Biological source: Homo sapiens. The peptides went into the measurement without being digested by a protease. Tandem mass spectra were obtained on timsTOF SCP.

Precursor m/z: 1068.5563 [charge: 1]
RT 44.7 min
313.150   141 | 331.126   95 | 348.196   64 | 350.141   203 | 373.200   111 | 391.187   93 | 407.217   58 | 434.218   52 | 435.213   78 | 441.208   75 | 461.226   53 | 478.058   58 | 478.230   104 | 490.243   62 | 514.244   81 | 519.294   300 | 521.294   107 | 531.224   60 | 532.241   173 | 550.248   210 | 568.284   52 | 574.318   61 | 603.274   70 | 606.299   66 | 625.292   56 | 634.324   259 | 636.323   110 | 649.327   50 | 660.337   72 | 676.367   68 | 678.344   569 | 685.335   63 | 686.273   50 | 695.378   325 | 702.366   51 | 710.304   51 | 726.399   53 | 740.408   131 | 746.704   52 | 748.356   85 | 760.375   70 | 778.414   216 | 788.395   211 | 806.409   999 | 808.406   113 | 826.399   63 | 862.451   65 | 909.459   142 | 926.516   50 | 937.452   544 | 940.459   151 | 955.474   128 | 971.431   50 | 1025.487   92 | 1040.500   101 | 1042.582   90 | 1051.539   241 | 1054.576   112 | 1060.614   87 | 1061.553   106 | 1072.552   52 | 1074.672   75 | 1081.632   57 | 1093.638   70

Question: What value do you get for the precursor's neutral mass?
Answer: In daltons, 1067.549, from (m/z − 1.00728) × 1.

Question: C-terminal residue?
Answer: Leucine or isoleucine, written L/I.

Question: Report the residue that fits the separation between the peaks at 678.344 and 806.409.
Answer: gap=128.065; residue=glutamine (Q); residue mass=128.059

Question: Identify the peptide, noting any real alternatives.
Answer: SLFSDKQMI, confident, 99%

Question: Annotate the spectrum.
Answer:
391.187 y3
519.294 y4
634.324 y5
348.196 b3
435.213 b4
550.248 b5
678.344 b6
806.409 b7
937.452 b8
532.241 b5-18
660.337 b6-18
788.395 b7-18
778.414 a7
909.459 a8
1051.539 p-17
478.230 internal FSDK

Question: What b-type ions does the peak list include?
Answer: b3, b4, b5, b6, b7 and b8.

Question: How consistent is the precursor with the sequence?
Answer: +15.8 ppm, based on a calculated m/z of 1068.5394.